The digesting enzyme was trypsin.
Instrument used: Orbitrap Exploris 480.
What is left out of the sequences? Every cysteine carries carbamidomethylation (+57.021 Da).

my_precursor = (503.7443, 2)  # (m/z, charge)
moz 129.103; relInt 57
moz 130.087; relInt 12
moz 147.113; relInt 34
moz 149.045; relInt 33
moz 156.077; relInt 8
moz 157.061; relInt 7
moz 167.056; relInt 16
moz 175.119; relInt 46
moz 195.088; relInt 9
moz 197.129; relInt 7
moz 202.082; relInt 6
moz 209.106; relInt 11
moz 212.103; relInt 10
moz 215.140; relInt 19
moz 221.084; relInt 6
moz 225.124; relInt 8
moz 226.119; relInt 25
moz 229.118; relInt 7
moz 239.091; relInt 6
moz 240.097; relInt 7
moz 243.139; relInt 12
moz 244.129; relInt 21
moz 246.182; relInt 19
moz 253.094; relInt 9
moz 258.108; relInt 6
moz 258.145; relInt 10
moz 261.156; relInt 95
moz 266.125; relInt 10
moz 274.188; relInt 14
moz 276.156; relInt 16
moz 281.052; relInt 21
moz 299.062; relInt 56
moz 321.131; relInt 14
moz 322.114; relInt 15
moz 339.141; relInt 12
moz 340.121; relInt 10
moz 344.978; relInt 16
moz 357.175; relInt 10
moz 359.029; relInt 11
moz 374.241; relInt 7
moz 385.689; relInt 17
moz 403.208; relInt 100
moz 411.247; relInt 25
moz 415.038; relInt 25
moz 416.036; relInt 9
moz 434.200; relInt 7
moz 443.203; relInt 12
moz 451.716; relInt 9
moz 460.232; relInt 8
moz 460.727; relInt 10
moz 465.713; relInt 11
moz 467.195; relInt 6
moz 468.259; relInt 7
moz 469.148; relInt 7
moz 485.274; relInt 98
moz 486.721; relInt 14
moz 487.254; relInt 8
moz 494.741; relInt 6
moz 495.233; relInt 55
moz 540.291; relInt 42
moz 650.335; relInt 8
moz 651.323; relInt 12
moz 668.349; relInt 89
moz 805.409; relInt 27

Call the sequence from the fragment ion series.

Given a precursor m/z of 503.7443 and a charge of 2+, the neutral mass equals 1005.474 Da.

Starting from water plus a proton (19.018), the y series reads from the C-terminus:
y1 175.119: +156.101 = R
y2 274.188: +99.069 = V
y3 411.247: +137.059 = H
y4 540.291: +129.044 = E
y5 668.349: +128.058 = Q
y6 805.409: +137.060 = H
Delta (MH+ - last y): 201.07 = a gap that could be N + S

Reading the b ions from the N-terminus, with a proton (1.007) as the start:
b2 202.082: +201.075 = a gap that could be N + S
b3 339.141: +137.059 = H

Together the steps give [gap 201.075]HQEHVR, with each open stretch written as its mass.

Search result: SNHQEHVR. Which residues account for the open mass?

SN weighs 201.075, for the gap of 201.075.
Calculated mass 1005.474 Da; observed 1005.474 Da.

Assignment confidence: almost certain
Matched peaks: 175.119 y1+, 202.082 b2+, 274.188 y2+, 321.131 b3-H2O+, 322.114 b3-NH3+, 339.141 b3+, 403.208 y6++, 411.247 y3+, 451.716 y7-NH3++, 460.232 y7++, 494.741 precursor-H2O++, 495.233 precursor-NH3++, 540.291 y4+, 650.335 y5-H2O+, 651.323 y5-NH3+, 668.349 y5+, 805.409 y6+